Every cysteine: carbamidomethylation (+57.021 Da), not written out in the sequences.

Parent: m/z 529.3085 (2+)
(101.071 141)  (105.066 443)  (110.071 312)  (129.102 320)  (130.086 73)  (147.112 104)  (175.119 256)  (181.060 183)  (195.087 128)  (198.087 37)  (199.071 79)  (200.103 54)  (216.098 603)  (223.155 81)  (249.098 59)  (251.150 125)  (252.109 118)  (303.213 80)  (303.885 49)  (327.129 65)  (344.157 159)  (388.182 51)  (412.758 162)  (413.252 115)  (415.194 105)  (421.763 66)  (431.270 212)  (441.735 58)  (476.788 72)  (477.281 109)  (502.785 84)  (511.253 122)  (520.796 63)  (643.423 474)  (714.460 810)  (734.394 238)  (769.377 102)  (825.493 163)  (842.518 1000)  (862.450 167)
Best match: SQQALVQKR - 0.99
Formula: C44H80N16O14 | Monoisotopic mass: 1056.6040 Da | Mass error: -1.5 ppm | Intensity explained: 62% | Cleavages seen: 6 of 8 | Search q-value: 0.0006 | Protein: ATP synthase peripheral stalk subunit b, mitochondrial (ATP5PB, P24539) | Location: 155-163 | Precursor neutral mass: 1056.602 Da | Order not shown by the fragments: S1-Q2, L5-V6
Peaks accounted for: 175.119 y1 | 303.213 y2 | 431.270 y3 | 643.423 y5 | 714.460 y6 | 842.518 y7 | 421.763 y7++ | 216.098 b2 | 344.157 b3 | 415.194 b4 | 825.493 y7-NH3 | 413.252 y7-NH3++ | 477.281 y8-NH3++ | 198.087 b2-H2O | 199.071 b2-NH3 | 327.129 b3-NH3 | 511.253 b5-NH3 | 520.796 precursor-NH3++ | 200.103 internal QA | 101.071 imm Q

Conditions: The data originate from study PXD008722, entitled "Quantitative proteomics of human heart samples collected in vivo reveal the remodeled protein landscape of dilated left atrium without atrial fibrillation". Source species: Homo sapiens. Sample details: material: right atrium biopsy; clinical group: mitral valve regurgitation; fraction: 11. enzyme=trypsin. MS2 spectra: HCD, acquired on Q Exactive.